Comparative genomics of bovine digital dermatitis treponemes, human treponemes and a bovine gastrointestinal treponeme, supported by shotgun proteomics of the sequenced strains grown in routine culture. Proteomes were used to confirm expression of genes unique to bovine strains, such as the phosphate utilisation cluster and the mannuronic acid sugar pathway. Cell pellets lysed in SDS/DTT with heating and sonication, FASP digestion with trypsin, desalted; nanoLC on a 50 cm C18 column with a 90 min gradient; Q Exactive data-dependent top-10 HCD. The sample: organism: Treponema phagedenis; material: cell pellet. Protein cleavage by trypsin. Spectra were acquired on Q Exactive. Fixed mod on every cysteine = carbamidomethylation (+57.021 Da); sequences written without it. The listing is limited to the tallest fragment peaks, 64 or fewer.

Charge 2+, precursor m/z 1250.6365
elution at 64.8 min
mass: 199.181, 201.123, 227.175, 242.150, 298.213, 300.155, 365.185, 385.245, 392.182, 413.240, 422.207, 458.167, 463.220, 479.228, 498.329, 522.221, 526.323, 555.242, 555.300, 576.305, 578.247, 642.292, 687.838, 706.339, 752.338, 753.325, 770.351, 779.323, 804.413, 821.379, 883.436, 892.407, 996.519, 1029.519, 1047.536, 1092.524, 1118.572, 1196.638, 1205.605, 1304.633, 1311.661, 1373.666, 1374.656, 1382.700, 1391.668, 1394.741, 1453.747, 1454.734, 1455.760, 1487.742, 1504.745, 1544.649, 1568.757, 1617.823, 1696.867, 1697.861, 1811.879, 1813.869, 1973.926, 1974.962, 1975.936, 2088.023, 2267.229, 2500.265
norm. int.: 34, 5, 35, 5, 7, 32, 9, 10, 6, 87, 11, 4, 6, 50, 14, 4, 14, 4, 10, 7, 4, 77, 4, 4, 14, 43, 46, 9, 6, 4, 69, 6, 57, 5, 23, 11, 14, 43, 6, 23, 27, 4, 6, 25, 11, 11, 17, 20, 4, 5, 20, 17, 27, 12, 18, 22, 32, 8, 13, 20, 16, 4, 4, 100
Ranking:
* IIADIYDKDAADSIIIQYGGSMK | 0.99
Mods: none; Formula: C111H178N26O37S; Monoisotopic mass: 2499.2567 Da; Intensity explained: 86%; Source protein: Triosephosphate isomerase (tpiA, A0A0B7GU76); Order taken from the database: S21-K23
Peaks accounted for: 199.181 is a2 | 201.123 is int SI | 227.175 is b2 | 242.150 is int IQ | 298.213 is b3 | 300.155 is int IAD | 365.185 is y3 | 385.245 is a4 | 392.182 is int DIY | 413.240 is b4 | 422.207 is y4 | 463.220 is int ADIY | 479.228 is y5 | 498.329 is a5 | 522.221 is int YDKD | 526.323 is b5 | 642.292 is y6 | 752.338 is y7-18 | 753.325 is y7-17 | 770.351 is y7 | 804.413 is b7 | 883.436 is y8 | 996.519 is y9 | 1029.519 is b9-18 | 1047.536 is b9 | 1118.572 is b10 | 1196.638 is y11 | 1304.633 is b12 | 1311.661 is y12 | 1373.666 is b13-18 | 1382.700 is y13 | 1391.668 is b13 | 1453.747 is y14 | 1504.745 is b14 | 1568.757 is y15 | 1617.823 is b15 | 1696.867 is y16 | 1697.861 is y16 M+1 | 1811.879 is y17 | 1974.962 is y18 | 2088.023 is y19 | 2500.265 is parent